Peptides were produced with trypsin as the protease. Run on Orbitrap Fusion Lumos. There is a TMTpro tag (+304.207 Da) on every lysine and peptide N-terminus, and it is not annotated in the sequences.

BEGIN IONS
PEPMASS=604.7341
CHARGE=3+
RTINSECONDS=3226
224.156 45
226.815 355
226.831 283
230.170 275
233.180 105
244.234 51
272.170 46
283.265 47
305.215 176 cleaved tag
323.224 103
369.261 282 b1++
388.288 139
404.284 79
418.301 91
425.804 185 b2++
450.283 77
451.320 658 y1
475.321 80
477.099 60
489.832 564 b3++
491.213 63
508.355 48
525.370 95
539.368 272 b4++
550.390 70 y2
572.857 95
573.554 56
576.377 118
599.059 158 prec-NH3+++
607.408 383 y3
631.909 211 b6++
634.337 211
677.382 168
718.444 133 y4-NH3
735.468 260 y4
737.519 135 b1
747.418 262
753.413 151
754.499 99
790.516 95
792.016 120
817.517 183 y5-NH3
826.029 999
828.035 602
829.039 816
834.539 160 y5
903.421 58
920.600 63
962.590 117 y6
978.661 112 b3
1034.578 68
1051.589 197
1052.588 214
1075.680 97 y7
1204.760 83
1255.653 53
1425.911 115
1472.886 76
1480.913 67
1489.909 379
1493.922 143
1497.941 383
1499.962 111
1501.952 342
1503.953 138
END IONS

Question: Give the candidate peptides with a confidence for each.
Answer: {"KIQVQGVK": "near certain, 99%"}

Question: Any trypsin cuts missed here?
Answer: 1: after K1.

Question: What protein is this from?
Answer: Large ribosomal subunit protein uL24 (rplX, Q6MPB7), residues 34 to 41.

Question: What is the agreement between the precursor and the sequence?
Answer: Theory gives m/z 604.7344; the error is then -0.5 ppm.